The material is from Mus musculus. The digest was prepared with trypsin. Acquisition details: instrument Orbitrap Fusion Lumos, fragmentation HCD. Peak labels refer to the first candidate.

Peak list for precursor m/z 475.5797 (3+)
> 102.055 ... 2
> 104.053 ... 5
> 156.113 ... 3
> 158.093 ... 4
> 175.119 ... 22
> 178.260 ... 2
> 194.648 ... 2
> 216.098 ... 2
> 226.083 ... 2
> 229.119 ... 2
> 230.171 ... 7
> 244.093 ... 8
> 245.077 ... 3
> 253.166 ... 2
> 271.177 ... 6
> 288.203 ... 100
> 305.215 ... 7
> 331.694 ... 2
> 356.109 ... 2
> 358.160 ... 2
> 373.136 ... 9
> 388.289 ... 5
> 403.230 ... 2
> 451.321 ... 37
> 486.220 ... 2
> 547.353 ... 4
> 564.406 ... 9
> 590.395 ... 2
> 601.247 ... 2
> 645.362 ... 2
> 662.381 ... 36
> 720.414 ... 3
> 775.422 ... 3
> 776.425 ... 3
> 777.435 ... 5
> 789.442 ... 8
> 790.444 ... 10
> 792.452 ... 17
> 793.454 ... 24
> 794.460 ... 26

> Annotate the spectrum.
y1 = 451.321; y2 = 564.406; b2 = 244.093; b3 = 373.136; b4 = 486.220; b5 = 601.247; b2-18 = 226.083; b3-17 = 356.109; a2 = 216.098; Imm-E = 102.055; Imm-M = 104.053; cleaved tag = 305.215

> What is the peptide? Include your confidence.
  NEEIDEMIK[TMTpro] (99%)